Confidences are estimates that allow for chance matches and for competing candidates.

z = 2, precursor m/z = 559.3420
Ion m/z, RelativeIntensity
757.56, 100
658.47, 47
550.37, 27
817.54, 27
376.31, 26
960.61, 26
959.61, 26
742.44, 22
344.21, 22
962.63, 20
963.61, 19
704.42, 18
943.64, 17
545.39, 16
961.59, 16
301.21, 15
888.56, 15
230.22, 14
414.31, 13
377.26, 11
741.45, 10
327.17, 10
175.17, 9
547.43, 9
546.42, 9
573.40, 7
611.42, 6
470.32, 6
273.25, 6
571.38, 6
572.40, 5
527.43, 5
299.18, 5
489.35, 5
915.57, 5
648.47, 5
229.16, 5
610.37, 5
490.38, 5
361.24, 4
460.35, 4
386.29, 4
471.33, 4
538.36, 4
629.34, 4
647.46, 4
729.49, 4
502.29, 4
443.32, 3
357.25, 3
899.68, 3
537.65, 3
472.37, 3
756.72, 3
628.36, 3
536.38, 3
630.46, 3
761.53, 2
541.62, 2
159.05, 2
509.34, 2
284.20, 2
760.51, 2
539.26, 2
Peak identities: 175.17 y1 +R, 361.24 y2 +W, 460.35 y3 +V, 573.40 y4 +L, 704.42 y5 +M, 817.54 y6 +I, 301.21 b1 +(+229.16)-A, 414.31 b2 +I, 545.39 b3 +M, 658.47 b4 +L, 757.56 b5 +V, 943.64 b6 +W, 344.21 y2-NH3, 443.32 y3-NH3, 527.43 b3-H2O, 273.25 a1, 386.29 a2, 915.57 a6, 550.37 precursor-H2O++, 159.05 imm. W
Putative peptide: (+229.16)-AIMLVWR
How sure: 99%
Molecular formula: C50[13C]4H89N12[15N]O10S; Calculated mass: 1116.6681 Da; Matched intensity: 51%; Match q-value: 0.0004; Protein match: Bromodomain-containing protein 8 (BRD8, Q9H0E9); Protein positions: 715-721; Precursor neutral mass: 1116.669 Da

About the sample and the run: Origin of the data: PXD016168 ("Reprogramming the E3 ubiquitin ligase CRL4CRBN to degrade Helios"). Sample source (organism): Homo sapiens. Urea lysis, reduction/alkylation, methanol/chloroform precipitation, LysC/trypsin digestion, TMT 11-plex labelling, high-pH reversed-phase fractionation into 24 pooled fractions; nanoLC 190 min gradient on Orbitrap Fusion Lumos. The sample: run type: fraction series; strain: Jurkat; material: cells; health: T-cell acute lymphoblastic leukemia cell line; time: 4 hours; tmt channels: vehicle (DMSO) x3, ALV1 1 µM, ALV2 1 µM; fraction: 10. For digestion, trypsin was used. These are CID spectra acquired on Orbitrap Fusion Lumos. Fragment masses are of low resolution, good to about 0.5 m/z.